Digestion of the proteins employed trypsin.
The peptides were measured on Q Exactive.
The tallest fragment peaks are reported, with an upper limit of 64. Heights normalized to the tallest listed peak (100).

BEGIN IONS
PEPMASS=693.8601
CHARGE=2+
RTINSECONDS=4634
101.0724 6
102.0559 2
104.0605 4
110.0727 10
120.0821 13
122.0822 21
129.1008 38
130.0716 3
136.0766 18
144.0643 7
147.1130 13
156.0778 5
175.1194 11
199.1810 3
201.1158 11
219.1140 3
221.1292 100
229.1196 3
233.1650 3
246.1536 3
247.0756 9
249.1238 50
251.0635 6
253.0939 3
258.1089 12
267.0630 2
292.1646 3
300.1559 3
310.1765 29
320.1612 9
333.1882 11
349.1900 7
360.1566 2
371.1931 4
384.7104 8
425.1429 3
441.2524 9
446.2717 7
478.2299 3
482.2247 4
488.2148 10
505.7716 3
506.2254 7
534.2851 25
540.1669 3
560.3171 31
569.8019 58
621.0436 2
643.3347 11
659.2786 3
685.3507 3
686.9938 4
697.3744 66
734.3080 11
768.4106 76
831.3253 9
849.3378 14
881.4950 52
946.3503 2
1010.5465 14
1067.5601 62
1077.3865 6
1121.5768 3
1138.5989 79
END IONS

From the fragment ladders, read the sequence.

The neutral mass calculated from the precursor m/z 693.8601 and charge 2+ is 1385.706 Da.

y ladder, starting at 19.018 for water plus a proton, read from the C-terminus:
y1 175.1194: +156.1016 = R
y2 246.1536: +71.0342 = A
y3 333.1882: +87.0346 = S
y4 446.2717: +113.0835 = L/I
y5 560.3171: +114.0454 = N
y6 697.3744: +137.0573 = H
y7 768.4106: +71.0362 = A
y8 881.4950: +113.0844 = L/I
y9 1010.5465: +129.0515 = E
y10 1067.5601: +57.0136 = G
y11 1138.5989: +71.0388 = A
From the last y ion up to MH+: 248.11 = a gap, perhaps F + T

b ladder as read from the N-terminus, with a proton (1.007) as the base:
b2 249.1238: +248.1165 = a gap, perhaps F + T
b3 320.1612: +71.0374 = A
b? 506.2254: +186.0642 = a gap, perhaps W, or A + D, or E + G

So far the sequence reads <gap 248.1165>AGELAHNLSAR, with masses in place of the unread parts. Read L as L or I.

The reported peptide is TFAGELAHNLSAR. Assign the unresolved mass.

Gap 248.1165 -> TF (248.116)
Total: 1385.705 Da calculated, 1385.706 Da from the precursor.

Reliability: 99%
Ions assigned: 175.1194 -> y1 +R, 246.1536 -> y2 +A, 333.1882 -> y3 +S, 446.2717 -> y4 +L, 560.3171 -> y5 +N, 697.3744 -> y6 +H, 349.1900 -> y6^2, 768.4106 -> y7 +A, 384.7104 -> y7^2, 881.4950 -> y8 +L, 441.2524 -> y8^2, 1010.5465 -> y9 +E, 505.7716 -> y9^2, 1067.5601 -> y10 +G, 534.2851 -> y10^2, 1138.5989 -> y11 +A, 569.8019 -> y11^2, 643.3347 -> y12^2 +F, 249.1238 -> b2 +TF, 320.1612 -> b3 +A, 506.2254 -> b5 +GE, 1121.5768 -> y11-NH3, 488.2148 -> b5-H2O, 221.1292 -> a2, 292.1646 -> a3, 478.2299 -> a5, 685.3507 -> parent-NH3^2, 219.1140 -> internal FA, 258.1089 -> internal AGE, 300.1559 -> internal GEL, 371.1931 -> internal AGEL, 102.0559 -> imm(E), 110.0727 -> imm(H), 120.0821 -> imm(F)